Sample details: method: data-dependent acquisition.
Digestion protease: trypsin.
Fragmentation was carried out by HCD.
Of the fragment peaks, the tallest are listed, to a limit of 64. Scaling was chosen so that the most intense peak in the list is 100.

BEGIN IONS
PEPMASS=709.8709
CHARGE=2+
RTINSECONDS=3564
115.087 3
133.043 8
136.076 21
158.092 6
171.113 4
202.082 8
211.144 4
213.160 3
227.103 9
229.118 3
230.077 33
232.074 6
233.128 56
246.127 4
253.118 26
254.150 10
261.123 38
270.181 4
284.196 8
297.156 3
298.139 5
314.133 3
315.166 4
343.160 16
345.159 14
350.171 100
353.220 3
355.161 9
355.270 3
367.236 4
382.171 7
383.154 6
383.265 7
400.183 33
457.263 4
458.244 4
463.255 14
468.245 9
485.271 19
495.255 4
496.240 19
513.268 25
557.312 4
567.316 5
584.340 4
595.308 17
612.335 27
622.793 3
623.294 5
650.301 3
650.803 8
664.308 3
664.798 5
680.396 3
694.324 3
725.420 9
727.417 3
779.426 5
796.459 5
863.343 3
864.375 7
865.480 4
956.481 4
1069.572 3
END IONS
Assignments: {"y2 +YA": 253.12, "y3 +P": 350.17, "y4 +L": 463.26, "y6 +AC[+57.0215]": 694.32, "b2 +GD[+57.0215]": 230.08, "b3 +L": 343.16, "b4 +G": 400.18, "b5 +L": 513.27, "b6 +V": 612.34, "b7 +I": 725.42, "b8 +A": 796.46, "b9 +C[+57.0215]": 956.48, "b10 +L": 1069.57, "b4-H2O": 382.17, "b5-H2O": 495.26, "a2": 202.08, "a3": 315.17, "a5": 485.27, "a6": 584.34, "LG internal": 171.11, "LP internal": 211.14, "LV internal": 213.16, "AC[+57.0215] internal": 232.07, "PY-CO internal": 233.13, "PY internal": 261.12, "GLV internal": 270.18, "LGL internal": 284.20, "IAC[+57.0215] internal": 345.16, "LGLV internal": 383.27, "IAC[+57.0215]L internal": 458.24, "imm(C(cam))": 133.04, "imm(Y)": 136.08}
Matches:
1. GD[+57.0215]LGLVIAC[+57.0215]LPYA (confidence 45%)
2. [+57.0215]-GDLGLVIAC[+57.0215]LPYA (confidence 25%)
The doubt is over which residue is modified.